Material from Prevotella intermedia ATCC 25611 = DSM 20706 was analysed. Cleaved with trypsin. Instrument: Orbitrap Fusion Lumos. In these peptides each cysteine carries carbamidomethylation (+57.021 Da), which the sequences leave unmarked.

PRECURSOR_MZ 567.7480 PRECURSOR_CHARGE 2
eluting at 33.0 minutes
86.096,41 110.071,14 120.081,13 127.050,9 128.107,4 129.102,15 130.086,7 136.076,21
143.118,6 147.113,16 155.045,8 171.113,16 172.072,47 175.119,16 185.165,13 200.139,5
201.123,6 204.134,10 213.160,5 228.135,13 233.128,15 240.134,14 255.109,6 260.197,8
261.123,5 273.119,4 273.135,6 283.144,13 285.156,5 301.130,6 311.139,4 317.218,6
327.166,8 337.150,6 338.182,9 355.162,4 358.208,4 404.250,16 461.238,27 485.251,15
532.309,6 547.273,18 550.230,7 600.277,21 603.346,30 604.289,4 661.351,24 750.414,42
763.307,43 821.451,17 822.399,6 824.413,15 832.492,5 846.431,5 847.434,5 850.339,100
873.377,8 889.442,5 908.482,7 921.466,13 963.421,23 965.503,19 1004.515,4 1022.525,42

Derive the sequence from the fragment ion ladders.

Precursor neutral mass is 1133.481 Da (m/z 567.7480, charge state 2+).

y ions read from the C-terminal end; the starting point is water plus a proton (19.018):
y1 175.119: +156.101 = R
y2 338.182: +163.063 = Y
y3 485.251: +147.069 = F
y4 600.277: +115.026 = D
y5 763.307: +163.030 = M(+31.99)
y6 850.339: +87.032 = S
y7 963.421: +113.082 = L/I
Taking the last y ion from MH+ leaves 171.07 = perhaps G + N (order unknown)

From the N-terminus, the b series, with one proton (1.007) as its origin:
b2 172.072: +171.065 = perhaps G + N (order unknown)
b3 285.156: +113.084 = L/I

Together the steps give [171.065 Da]LSM[Dioxidation]DFYR, with each open stretch written as its mass. L = Leu or Ile.

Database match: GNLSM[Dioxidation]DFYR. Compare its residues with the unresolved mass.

GN accounts for the 171.065 gap (calc. 171.064).
Its calculated mass is 1133.481 Da, and the precursor gives 1133.481.

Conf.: highly likely, 90%
Peak annotations:
* 175.12 = y1
* 338.18 = y2
* 485.25 = y3
* 600.28 = y4
* 763.31 = y5
* 850.34 = y6
* 963.42 = y7
* 172.07 = b2
* 285.16 = b3
* 155.05 = b2-NH3
* 355.16 = b4-NH3
* 86.10 = Imm-L/I
* 120.08 = Imm-F
* 136.08 = Imm-Y